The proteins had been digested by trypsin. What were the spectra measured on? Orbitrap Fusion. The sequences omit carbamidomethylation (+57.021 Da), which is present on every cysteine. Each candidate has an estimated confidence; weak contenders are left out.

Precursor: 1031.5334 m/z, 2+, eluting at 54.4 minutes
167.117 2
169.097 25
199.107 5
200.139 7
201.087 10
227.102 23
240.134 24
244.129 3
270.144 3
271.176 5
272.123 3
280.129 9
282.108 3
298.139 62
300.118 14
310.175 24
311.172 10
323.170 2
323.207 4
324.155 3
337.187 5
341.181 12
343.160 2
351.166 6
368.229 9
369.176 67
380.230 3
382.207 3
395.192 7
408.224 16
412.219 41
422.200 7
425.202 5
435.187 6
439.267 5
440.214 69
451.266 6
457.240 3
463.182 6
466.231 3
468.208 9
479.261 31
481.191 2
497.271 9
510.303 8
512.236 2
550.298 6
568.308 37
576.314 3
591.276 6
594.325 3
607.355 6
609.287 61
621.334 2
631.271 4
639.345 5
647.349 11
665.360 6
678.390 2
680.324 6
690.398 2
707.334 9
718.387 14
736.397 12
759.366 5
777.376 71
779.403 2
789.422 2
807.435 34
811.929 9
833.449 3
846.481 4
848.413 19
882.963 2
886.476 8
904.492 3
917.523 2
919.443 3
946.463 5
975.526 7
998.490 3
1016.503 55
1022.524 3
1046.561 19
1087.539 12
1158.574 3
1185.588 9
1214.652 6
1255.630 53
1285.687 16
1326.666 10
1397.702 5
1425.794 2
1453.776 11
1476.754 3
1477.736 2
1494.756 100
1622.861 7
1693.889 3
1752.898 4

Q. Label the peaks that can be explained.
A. 310.175: y2 +YK | 425.202: y3 +D | 512.236: y4 +S | 609.287: y5 +P | 680.324: y6 +A | 777.376: y7 +P | 848.413: y8 +A | 919.443: y9 +A | 1016.503: y10 +P | 1087.539: y11 +A | 1158.574: y12 +A | 1255.630: y13 +P | 1326.666: y14 +A | 1397.702: y15 +A | 1494.756: y16 +P | 1622.861: y17 +K | 811.929: y17^2+ | 1693.889: y18 +A | 882.963: y19^2+ +A | 169.097: b2 +AP | 298.139: b3 +E | 369.176: b4 +A | 440.214: b5 +A | 568.308: b6 +K | 665.360: b7 +P | 736.397: b8 +A | 807.435: b9 +A | 904.492: b10 +P | 975.526: b11 +A | 1046.561: b12 +A | 1214.652: b14 +PA | 1285.687: b15 +A | 1453.776: b17 +PA | 1752.898: b20 +PSD | 591.276: y5-H2O | 759.366: y7-H2O | 998.490: y10-H2O | 1476.754: y16-H2O | 1477.736: y16-NH3 | 280.129: b3-H2O | 351.166: b4-H2O | 422.200: b5-H2O | 550.298: b6-H2O | 647.349: b7-H2O | 718.387: b8-H2O | 789.422: b9-H2O | 886.476: b10-H2O | 479.261: b11-H2O^2+ | 270.144: a3 | 341.181: a4 | 412.219: a5 | 1022.524: p-H2O^2+ | 199.107: internal PE-CO | 200.139: internal AK | 201.087: internal EA | 227.102: internal PE | 240.134: internal PAA | 271.176: internal AAK | 272.123: internal EAA | 282.108: internal PSD-H2O | 300.118: internal PSD | 311.172: internal AAPA | 337.187: internal PAAP | 368.229: internal AAKP | 408.224: internal PAAPA | 463.182: internal PSDY | 468.208: internal PAPSD | 497.271: internal PEAAK | 594.325: internal PEAAKP | 631.271: internal PAPSDY

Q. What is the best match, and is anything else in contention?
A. APEAAKPAAPAAPAAPAPSDYK
Posterior probability: 99%